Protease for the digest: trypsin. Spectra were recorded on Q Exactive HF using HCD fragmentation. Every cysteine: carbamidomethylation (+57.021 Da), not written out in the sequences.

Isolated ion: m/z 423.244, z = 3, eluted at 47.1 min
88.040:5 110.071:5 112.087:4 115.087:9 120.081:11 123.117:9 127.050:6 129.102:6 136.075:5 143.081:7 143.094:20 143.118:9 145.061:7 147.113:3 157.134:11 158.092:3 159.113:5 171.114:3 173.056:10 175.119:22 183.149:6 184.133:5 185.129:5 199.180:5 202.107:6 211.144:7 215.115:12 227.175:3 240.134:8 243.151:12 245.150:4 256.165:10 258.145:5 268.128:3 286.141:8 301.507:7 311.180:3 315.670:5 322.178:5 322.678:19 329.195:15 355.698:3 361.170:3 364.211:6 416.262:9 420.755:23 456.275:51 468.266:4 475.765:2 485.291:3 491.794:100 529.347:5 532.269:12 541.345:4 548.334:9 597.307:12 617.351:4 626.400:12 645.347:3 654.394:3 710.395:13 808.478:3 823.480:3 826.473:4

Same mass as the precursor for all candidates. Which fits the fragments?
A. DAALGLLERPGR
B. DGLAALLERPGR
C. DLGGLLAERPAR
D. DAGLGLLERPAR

Which one? B, DGLAALLERPGR. The b and y ions that match come to 7 for A, 12 for B, 3 for C and 2 for D.

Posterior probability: 99%
Peak labels: 491.794: y9^2, 456.275: y8^2, 420.755: y7^2, 175.119: y1, 329.195: y3, 710.395: y6-NH3, 215.115: y2-NH3, 597.307: y5-NH3, 243.151: y4^2, 157.134: int(LA-CO), 173.056: b2, 256.165: int(LAA), 115.087: int(AA-CO), 548.334: y10^2, 143.118: int(GL-CO), 286.141: b3, 145.061: a2, 143.081: int(AA), 364.211: y6^2, 185.129: int(LA), 258.145: a3, 88.040: a1, 199.180: int(LL-CO), 468.266: y4-NH3, 112.087: R-NH3 immonium, 823.480: y7-NH3, 158.092: y1-NH3, 485.291: y4, 355.698: y6-NH3^2, 268.128: b3-H2O, 171.114: int(GL), 654.394: b7, 227.175: int(LL)